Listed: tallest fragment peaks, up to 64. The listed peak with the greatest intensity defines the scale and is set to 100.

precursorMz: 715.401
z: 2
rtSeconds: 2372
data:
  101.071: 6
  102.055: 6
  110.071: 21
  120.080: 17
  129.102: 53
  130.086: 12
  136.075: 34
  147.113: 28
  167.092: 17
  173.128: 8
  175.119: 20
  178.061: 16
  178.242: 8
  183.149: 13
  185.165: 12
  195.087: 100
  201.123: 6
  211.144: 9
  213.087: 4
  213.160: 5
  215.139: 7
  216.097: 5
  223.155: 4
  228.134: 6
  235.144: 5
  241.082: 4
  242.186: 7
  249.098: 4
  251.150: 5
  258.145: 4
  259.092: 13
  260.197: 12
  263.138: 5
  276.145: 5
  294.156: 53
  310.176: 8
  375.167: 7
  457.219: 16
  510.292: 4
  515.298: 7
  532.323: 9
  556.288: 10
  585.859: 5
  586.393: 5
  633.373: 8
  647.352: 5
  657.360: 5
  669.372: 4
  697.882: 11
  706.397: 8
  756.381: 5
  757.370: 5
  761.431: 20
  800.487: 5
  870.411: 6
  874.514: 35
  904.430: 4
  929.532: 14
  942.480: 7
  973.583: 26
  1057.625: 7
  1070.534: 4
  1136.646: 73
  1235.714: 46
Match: GHVYVLQTPLFR
Assignment confidence: 99%
Monoisotopic mass: 1428.7878 Da; Cleavages seen: 8 of 11; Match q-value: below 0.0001; Neutral mass: 1428.787 Da; Order not shown by the fragments: G1-H2, P9-F11
What each peak is:
- Imm-Q, 101.071
- Imm-H, 110.071
- Imm-F, 120.080
- Imm-Y, 136.075
- a2, 167.092
- y1, 175.119
- internal PL-CO, 183.149
- internal VL-CO, 185.165
- b2, 195.087
- internal PL, 211.144
- internal VL, 213.160
- internal VY-CO, 235.144
- internal VY, 263.138
- b3-H2O, 276.145
- b3, 294.156
- b4, 457.219
- y4-NH3, 515.298
- y4, 532.323
- b5, 556.288
- y5, 633.373
- b6, 669.372
- prec-H2O^2, 706.397
- y6, 761.431
- y7, 874.514
- y8, 973.583
- y9, 1136.646
- y10, 1235.714

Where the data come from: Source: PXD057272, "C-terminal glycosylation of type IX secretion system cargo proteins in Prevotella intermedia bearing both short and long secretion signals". Species sampled: Prevotella intermedia ATCC 25611 = DSM 20706. Recorded for this sample: strain: ATCC 25611; medium: brain-heart infusion and tryptic soy broth with hemin, vitamin K and cysteine; time: 24 h growth. Proteolytic enzyme: trypsin. Note that the instrument was Orbitrap Fusion Lumos.